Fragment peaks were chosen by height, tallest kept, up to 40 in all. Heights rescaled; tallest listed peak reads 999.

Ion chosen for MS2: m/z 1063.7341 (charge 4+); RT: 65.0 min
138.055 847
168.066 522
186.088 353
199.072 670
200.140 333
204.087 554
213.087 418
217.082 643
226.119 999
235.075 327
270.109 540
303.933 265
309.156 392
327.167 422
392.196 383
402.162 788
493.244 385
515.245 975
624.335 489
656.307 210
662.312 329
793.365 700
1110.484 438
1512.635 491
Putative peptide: DTANLFPQTTLTLSM[Oxidation]QPDTEGTFDVEC[Carbamidomethyl]LTTDHYTGGMK
Confidence: 90%
Modified residues: oxidation on M15 and carbamidomethylation on C27
Molecular formula: C181H279N45O67S3
Calculated mass: 4250.8970 Da
Mass error: +2.4 ppm
Backbone bonds with an ion: 10 of 37
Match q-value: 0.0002
Protein match: Ceruloplasmin (CP, F6PQ46)
Protein's organism: Equus caballus
Residues the ladder does not order: D1-T2, A3-N4, P7-V25, E26-L28, T29-D31, G35-K38
Interpreted peaks:
138.055 847 none
168.066 522 none
186.088 353 internal AN
199.072 670 b2-18
200.140 333 none
204.087 554 none
213.087 418 internal PD
217.082 643 b2
226.119 999 internal PQ
235.075 327 internal SM[Oxidation]
270.109 540 b3-18
303.933 265 none
309.156 392 internal PQT-18
327.167 422 internal PQT
392.196 383 y4
402.162 788 b4
493.244 385 y5
515.245 975 b5
624.335 489 none
656.307 210 y6
662.312 329 b6
793.365 700 y7
1110.484 438 y10
1512.635 491 y13

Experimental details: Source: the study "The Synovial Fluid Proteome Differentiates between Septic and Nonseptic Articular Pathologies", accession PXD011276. Sample origin: Equus caballus. Recorded for this sample: material: synovial fluid; health: osteochondrosis; extract: ProteoMiner low-abundance protein enrichment, on-bead tryptic digest. Protease for the digest: trypsin. Instrument: Q Exactive.